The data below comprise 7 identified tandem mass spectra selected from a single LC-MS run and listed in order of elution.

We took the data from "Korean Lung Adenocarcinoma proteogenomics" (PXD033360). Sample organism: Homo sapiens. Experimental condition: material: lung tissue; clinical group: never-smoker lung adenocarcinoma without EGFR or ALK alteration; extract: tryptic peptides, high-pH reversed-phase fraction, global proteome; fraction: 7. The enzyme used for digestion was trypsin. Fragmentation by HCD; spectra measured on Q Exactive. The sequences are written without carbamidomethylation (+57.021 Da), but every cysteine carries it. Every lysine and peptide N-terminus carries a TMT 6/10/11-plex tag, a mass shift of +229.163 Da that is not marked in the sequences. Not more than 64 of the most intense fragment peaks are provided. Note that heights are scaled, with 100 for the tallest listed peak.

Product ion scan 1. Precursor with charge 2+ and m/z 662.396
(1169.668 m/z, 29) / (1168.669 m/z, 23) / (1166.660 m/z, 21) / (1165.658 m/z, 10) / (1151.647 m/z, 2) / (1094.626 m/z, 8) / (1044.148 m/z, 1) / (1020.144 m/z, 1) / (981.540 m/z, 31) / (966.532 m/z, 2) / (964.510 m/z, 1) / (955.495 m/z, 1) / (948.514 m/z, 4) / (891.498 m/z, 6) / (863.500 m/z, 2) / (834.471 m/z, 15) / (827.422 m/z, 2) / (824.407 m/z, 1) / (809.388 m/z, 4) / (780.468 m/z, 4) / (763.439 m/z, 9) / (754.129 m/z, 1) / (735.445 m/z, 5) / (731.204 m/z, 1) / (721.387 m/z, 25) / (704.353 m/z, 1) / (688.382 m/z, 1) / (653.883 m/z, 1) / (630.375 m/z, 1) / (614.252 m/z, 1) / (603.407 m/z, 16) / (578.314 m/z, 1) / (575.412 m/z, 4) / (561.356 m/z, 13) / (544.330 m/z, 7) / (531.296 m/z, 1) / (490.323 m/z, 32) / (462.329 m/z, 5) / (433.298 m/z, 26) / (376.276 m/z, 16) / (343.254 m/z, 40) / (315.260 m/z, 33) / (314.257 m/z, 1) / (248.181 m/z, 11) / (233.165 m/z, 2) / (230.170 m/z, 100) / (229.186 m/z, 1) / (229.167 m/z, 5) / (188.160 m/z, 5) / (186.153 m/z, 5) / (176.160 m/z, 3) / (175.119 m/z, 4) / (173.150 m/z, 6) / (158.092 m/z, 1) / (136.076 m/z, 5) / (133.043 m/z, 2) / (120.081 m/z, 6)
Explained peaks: y1 +K at 376.276, y2 +G at 433.298, y3 +Q at 561.356, y4 +C at 721.387, y5 +L at 834.471, y6 +F at 981.540, b1 +I at 343.254, b2 +F at 490.323, b3 +L at 603.407, b4 +C at 763.439, b5 +Q at 891.498, b6 +G at 948.514, y3-NH3 at 544.330, y4-NH3 at 704.353, y6-NH3 at 964.510, a1 at 315.260, a2 at 462.329, a3 at 575.412, a4 at 735.445, a5 at 863.500, precursor-NH3(2+) at 653.883, Imm-F at 120.081, Imm-C(cam) at 133.043, whole tag at 230.170
What it could be:
1. IFLCQGK (99%)
Monoisotopic mass: 1322.7786 Da | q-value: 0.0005 | Order taken from the database: none

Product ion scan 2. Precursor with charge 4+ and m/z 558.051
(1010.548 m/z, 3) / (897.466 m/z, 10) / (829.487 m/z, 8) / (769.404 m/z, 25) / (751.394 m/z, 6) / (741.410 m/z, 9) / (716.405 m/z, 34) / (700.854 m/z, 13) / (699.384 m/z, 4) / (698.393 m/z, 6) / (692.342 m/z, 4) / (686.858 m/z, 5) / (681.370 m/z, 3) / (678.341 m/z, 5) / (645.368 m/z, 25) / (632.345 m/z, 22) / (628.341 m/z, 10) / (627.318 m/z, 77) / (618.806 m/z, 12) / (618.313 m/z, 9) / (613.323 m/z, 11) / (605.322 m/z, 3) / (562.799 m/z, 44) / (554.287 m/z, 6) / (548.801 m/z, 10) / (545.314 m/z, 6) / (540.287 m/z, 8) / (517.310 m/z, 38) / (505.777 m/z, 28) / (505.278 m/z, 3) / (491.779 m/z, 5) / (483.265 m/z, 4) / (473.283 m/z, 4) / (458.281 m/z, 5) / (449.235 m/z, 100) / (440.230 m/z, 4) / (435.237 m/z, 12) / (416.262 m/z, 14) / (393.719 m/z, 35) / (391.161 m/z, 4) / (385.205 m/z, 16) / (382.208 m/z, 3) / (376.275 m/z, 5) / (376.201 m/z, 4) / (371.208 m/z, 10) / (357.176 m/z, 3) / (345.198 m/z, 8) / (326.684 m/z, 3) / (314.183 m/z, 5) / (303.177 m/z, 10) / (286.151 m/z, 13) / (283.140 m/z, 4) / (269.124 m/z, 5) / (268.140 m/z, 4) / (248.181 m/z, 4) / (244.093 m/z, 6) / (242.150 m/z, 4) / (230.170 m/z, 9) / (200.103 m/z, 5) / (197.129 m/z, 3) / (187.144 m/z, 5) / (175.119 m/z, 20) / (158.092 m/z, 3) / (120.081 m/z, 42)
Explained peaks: y1 +R at 175.119, y2 +Q at 303.177, y3 +L at 416.262, y4 +T at 517.310, y5 +Q at 645.368, y6 +A at 716.405, y7 +L at 829.487, b1 +D at 345.198, b2 +L at 458.281, b3 +S at 545.314, b4 +S at 632.345, b5 +H at 769.404, b5(2+) at 385.205, b6 +Q at 897.466, b6(2+) at 449.235, b7 +L at 1010.548, b7(2+) at 505.777, b8(2+) +N at 562.799, b9(2+) +E at 627.318, b10(2+) +F at 700.854, y1-NH3 at 158.092, y2-NH3 at 286.151, y5-NH3 at 628.341, y5-H2O(2+) at 314.183, y6-H2O at 698.393, y6-NH3 at 699.384, b5-H2O at 751.394, b5-H2O(2+) at 376.201, b6-H2O(2+) at 440.230, b8-NH3(2+) at 554.287, b9-H2O(2+) at 618.313, b9-NH3(2+) at 618.806, b10-NH3(2+) at 692.342, a5 at 741.410, int(AQ) at 200.103, int(QL) at 242.150, int(NE) at 244.093, int(LNE) at 357.176, int(NEF) at 391.161, Imm-F at 120.081, whole tag at 230.170
What it could be:
1. DLSSHQLNEFLAQTLQR (99%)
Monoisotopic mass: 2228.1752 Da | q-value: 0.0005 | Order taken from the database: none

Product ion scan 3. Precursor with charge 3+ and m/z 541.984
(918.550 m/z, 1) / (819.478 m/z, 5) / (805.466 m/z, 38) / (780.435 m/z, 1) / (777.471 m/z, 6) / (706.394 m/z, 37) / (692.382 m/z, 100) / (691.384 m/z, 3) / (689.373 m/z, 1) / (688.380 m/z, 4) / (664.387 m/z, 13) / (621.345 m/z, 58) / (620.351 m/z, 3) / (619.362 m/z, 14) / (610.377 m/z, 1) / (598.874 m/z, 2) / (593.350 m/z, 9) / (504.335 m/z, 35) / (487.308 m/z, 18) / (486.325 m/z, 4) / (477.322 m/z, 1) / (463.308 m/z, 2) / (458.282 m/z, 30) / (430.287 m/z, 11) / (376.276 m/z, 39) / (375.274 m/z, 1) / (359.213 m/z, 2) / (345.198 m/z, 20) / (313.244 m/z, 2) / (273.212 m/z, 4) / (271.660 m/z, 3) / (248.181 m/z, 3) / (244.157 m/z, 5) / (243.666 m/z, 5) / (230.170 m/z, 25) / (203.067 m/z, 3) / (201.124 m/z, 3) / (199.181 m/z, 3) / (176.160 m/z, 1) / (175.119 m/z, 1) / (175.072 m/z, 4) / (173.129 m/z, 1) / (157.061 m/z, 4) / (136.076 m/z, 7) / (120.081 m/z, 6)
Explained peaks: y1 +K at 376.276, y2 +Q at 504.335, y3 +D at 619.362, y4 +S at 706.394, y5 +I at 819.478, b1 +D at 345.198, b2 +I at 458.282, b3 +Y at 621.345, b4 +A at 692.382, b5 +L at 805.466, b6 +I at 918.550, y2-H2O at 486.325, y2-NH3 at 487.308, y2-NH3(2+) at 244.157, y4-H2O at 688.380, y4-NH3 at 689.373, a2 at 430.287, a3 at 593.350, a4 at 664.387, a5 at 777.471, int(IS-CO) at 173.129, int(SD-CO) at 175.072, int(IS) at 201.124, int(SD) at 203.067, Imm-Y at 136.076, whole tag at 230.170
What it could be:
1. DIYALISDQK (99%)
Monoisotopic mass: 1622.9285 Da | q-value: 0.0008 | Order taken from the database: none

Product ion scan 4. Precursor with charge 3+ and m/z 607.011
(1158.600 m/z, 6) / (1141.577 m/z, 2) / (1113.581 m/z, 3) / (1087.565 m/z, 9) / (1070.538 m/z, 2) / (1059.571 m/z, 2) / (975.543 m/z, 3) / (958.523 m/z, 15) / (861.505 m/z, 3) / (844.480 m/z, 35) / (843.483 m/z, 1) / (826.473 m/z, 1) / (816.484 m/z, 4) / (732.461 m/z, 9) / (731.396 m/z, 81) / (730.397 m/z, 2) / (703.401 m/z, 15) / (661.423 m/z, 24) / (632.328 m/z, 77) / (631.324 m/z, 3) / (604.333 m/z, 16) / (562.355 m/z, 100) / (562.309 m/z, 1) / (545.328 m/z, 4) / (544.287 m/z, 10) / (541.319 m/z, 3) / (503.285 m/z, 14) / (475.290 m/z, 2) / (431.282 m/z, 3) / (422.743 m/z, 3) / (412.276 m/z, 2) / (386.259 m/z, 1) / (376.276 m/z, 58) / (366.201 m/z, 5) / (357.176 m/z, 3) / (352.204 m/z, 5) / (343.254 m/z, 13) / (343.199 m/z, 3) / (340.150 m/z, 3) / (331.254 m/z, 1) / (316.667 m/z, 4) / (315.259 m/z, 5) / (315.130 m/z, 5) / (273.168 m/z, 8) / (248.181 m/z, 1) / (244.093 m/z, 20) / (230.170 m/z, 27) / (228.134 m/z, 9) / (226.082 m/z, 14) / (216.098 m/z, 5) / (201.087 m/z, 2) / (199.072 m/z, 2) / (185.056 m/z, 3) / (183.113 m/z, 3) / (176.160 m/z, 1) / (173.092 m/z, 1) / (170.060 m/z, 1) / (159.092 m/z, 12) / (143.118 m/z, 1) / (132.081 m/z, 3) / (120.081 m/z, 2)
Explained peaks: y1 +K at 376.276, y2 +W at 562.355, y3 +V at 661.423, y4 +A at 732.461, y5 +E at 861.505, y6 +N at 975.543, b1 +I at 343.254, b2 +C at 503.285, b3 +E at 632.328, b4 +V at 731.396, b5 +I at 844.480, b6 +N at 958.523, b7 +E at 1087.565, b8 +A at 1158.600, y2-NH3 at 545.328, y2-NH3(2+) at 273.168, y5-NH3(2+) at 422.743, b5-H2O at 826.473, b7-NH3 at 1070.538, b8-NH3 at 1141.577, a1 at 315.259, a2 at 475.290, a3 at 604.333, a4 at 703.401, a5 at 816.484, a7 at 1059.571, int(EA-CO) at 173.092, int(EA) at 201.087, int(NE-CO) at 216.098, int(NE-H2O) at 226.082, int(IN) at 228.134, int(NE) at 244.093, int(NEA) at 315.130, int(INE) at 357.176, Imm-W at 159.092, whole tag at 230.170
What it could be:
1. ICEVINEAVWK (99%)
Monoisotopic mass: 1818.0115 Da | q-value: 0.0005 | Order taken from the database: none

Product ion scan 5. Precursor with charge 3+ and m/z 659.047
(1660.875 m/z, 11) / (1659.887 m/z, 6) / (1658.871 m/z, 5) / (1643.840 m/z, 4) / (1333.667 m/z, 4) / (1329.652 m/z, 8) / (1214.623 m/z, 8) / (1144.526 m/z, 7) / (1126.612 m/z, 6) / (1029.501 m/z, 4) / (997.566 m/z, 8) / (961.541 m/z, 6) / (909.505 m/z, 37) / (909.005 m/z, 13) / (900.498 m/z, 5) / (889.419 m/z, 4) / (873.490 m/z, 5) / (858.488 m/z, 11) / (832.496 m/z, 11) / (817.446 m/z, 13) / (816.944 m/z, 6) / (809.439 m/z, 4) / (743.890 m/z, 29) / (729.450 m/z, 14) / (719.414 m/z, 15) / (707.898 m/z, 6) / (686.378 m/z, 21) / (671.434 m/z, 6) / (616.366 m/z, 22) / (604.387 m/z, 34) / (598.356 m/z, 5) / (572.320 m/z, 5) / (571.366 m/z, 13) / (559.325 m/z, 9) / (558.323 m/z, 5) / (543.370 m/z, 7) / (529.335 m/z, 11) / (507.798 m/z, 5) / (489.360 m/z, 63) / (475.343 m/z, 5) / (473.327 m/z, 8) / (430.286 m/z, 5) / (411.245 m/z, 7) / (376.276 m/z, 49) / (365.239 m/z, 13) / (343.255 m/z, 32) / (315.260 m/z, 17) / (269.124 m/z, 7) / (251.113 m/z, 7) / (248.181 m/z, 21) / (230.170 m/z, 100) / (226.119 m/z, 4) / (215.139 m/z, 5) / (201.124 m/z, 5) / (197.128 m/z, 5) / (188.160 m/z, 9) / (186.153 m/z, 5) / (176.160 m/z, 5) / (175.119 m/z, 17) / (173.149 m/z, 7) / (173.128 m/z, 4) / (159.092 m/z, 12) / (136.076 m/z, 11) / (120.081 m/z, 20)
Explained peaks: y1 +K at 376.276, y2 +L at 489.360, y3 +D at 604.387, y4 +D at 719.414, y5 +L at 832.496, y6 +E at 961.541, y7(2+) +R at 559.325, y11(2+) at 816.944, b1 +L at 343.255, b2 +W at 529.335, b3 +S at 616.366, b4 +L at 729.450, b5 +E at 858.488, b6(2+) +R at 507.798, b7(2+) +E at 572.320, b9(2+) +LD at 686.378, b10(2+) +D at 743.890, b3-H2O at 598.356, b6-NH3 at 997.566, b7-NH3 at 1126.612, a1 at 315.260, int(SL-CO) at 173.128, int(SL) at 201.124, Imm-W at 159.092, whole tag at 230.170
What it could be:
1. LWSLERELDDLK (99%)
Monoisotopic mass: 1974.1192 Da | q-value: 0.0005 | Order taken from the database: none

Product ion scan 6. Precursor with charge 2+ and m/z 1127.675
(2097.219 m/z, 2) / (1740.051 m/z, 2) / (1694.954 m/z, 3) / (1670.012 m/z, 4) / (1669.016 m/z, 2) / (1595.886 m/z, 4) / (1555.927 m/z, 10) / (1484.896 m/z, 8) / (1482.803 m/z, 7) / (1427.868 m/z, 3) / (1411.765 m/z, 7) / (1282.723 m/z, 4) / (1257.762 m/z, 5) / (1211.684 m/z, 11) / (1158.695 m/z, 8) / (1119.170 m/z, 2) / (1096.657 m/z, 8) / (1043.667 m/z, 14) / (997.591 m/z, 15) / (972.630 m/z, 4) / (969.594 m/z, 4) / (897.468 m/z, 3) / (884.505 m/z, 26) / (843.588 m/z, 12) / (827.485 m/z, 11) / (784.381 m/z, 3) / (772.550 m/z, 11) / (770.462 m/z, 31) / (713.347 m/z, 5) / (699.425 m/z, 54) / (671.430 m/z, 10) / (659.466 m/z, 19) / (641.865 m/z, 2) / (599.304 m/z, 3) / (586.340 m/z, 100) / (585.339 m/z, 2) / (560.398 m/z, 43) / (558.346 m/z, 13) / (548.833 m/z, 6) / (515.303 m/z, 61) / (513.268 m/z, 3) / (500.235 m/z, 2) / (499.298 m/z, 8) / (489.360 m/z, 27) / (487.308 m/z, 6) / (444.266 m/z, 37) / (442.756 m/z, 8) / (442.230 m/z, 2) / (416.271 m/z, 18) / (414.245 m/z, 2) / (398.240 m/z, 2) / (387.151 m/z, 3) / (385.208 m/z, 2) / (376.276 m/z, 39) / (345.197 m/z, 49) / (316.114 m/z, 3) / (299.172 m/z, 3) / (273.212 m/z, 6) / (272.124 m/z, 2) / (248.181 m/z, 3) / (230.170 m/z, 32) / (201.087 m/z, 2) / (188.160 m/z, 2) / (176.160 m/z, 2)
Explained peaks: y1 +K at 376.276, y2 +L at 489.360, y3 +A at 560.398, y4 +V at 659.466, y5 +L at 772.550, y6 +A at 843.588, y7 +E at 972.630, y8 +A at 1043.667, y9 +D at 1158.695, y10 +V at 1257.762, y12 +GL at 1427.868, y13 +G at 1484.896, y14 +A at 1555.927, y15 +I at 1669.016, y16 +A at 1740.051, b1 +D at 345.197, b2 +V at 444.266, b3 +A at 515.303, b4 +A at 586.340, b5 +I at 699.425, b6 +A at 770.462, b7 +G at 827.485, b8 +G at 884.505, b9 +L at 997.591, b10 +V at 1096.657, b11 +D at 1211.684, b12 +A at 1282.723, b13 +E at 1411.765, b14 +A at 1482.803, b15 +L at 1595.886, b16 +V at 1694.954, a2 at 416.271, a3 at 487.308, a4 at 558.346, a5 at 671.430, a9 at 969.594, precursor-NH3(2+) at 1119.170, int(AE) at 201.087, int(AEA) at 272.124, int(IAGG) at 299.172, int(DAE) at 316.114, int(GLVD) at 385.208, int(DAEA) at 387.151, whole tag at 230.170, y15 iso1 at 1670.012
What it could be:
1. DVAAIAGGLVDAEALVALK (99%)
Monoisotopic mass: 2253.3350 Da | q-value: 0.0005 | Order taken from the database: none

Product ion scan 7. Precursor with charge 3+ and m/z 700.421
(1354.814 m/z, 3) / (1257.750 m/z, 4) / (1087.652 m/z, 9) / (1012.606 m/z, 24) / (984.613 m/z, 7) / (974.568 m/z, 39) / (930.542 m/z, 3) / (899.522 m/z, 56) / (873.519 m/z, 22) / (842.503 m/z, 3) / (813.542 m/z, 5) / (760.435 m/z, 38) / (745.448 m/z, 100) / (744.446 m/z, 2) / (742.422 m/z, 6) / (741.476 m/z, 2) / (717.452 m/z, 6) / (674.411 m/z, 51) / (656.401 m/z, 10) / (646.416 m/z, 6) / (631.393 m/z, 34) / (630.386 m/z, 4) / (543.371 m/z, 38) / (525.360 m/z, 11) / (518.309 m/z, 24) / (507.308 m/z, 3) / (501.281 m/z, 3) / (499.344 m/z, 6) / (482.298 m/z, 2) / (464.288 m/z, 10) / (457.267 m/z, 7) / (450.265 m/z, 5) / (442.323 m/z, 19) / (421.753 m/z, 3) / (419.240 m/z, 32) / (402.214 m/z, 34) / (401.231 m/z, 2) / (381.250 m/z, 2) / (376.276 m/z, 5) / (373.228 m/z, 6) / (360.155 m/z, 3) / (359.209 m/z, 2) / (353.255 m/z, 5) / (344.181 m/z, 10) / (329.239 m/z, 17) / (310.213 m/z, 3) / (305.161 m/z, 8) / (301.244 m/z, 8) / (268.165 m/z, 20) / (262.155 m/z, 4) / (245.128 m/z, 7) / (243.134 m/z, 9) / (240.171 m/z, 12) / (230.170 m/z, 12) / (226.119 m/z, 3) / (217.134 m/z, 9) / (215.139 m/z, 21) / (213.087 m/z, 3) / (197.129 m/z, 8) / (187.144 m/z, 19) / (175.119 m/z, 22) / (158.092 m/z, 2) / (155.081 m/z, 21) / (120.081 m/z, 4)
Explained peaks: y1 +R at 175.119, y3 +PF at 419.240, y4 +V at 518.309, y5 +I at 631.393, y6 +E at 760.435, y7 +L at 873.519, y8 +T at 974.568, y9 +I at 1087.652, y11 +GL at 1257.750, y12 +P at 1354.814, b1 +V at 329.239, b2 +L at 442.323, b3 +T at 543.371, b4 +M at 674.411, b5 +A at 745.448, b6 +P at 842.503, b7 +G at 899.522, b8 +L at 1012.606, y1-NH3 at 158.092, y2-NH3 at 305.161, y3-H2O at 401.231, y3-NH3 at 402.214, y4-NH3 at 501.281, y6-H2O at 742.422, b3-H2O at 525.360, b4-H2O at 656.401, a1 at 301.244, a4 at 646.416, a5 at 717.452, a8 at 984.613, int(PG) at 155.081, int(LT-CO) at 187.144, int(VP) at 197.129, int(LT) at 215.139, int(PF-CO) at 217.134, int(APG) at 226.119, int(LE) at 243.134, int(PF) at 245.128, int(PGL) at 268.165, int(IVP) at 310.213, int(TLE) at 344.181, int(PGLI) at 381.250, int(ITLE) at 457.267, int(PGLIT) at 482.298, Imm-F at 120.081, whole tag at 230.170
What it could be:
1. VLTMAPGLITLEIVPFR (99%)
Monoisotopic mass: 2098.2427 Da | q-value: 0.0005 | Order taken from the database: P15-F16